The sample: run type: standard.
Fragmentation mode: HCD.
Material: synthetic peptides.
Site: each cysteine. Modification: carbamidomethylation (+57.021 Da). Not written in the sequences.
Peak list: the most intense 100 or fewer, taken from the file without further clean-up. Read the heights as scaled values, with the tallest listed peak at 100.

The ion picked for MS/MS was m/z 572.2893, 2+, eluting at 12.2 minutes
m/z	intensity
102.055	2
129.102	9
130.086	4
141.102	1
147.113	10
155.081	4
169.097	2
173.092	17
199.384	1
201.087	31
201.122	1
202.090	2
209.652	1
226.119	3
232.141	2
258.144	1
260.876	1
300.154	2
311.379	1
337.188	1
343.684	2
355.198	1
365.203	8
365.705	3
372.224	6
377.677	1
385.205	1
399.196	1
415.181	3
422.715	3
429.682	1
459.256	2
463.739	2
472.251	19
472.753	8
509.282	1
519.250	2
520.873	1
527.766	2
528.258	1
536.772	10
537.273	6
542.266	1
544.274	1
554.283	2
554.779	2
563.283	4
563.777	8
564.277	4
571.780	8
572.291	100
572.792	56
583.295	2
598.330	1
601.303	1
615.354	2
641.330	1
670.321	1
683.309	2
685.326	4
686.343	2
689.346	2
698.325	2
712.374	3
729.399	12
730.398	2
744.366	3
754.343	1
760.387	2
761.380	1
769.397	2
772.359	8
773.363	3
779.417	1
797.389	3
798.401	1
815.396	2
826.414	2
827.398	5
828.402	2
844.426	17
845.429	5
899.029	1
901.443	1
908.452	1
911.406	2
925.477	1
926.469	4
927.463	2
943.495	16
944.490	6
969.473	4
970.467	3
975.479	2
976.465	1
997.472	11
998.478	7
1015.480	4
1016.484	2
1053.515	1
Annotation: y1 +K 147.113, y3 +PQ 372.224, y4 +S 459.256, y5 +R 615.354, y6 +N 729.399, y6 2+ 365.203, y7 +D 844.426, y7 2+ 422.715, y8 +V 943.495, y8 2+ 472.251, y9 2+ +E 536.772, b2 +AE 201.087, b3 +V 300.154, b4 +D 415.181, b6 +NR 685.326, b7 +S 772.359, b9 +PQ 997.472, y1-H2O 129.102, y1-NH3 130.086, y2-NH3 258.144, y3-NH3 355.198, y5-NH3 598.330, y6-NH3 712.374, y7-H2O 826.414, y7-NH3 827.398, y8-H2O 925.477, y8-NH3 926.469, y8-NH3 2+ 463.739, y9-H2O 2+ 527.766, y9-NH3 2+ 528.258, b7-H2O 754.343, b7-H2O 2+ 377.677, a2 173.092, a7 744.366, a9 969.473, parent-H2O 2+ 563.283, parent-NH3 2+ 563.777, parent 2+ 572.291, internal PQ 226.119, immonium E 102.055, b2 iso1 202.090, y6 2+ iso1 365.705, y8 2+ iso1 472.753, y9 2+ iso1 537.273, parent-NH3 2+ iso1 564.277, parent 2+ iso1 572.792, y6 iso1 730.398, b7 iso1 773.363, y7-NH3 iso1 828.402, y7 iso1 845.429, y8 iso1 944.490, b9 iso1 998.478
Peptide: AEVDNRSPQK (99%)
PTMs: none
Molecular formula: C46H78N16O18
Calculated mass: 1142.5680 Da
Error: -3.5 ppm
Bond coverage: 8 of 9
Neutral mass: 1142.564 Da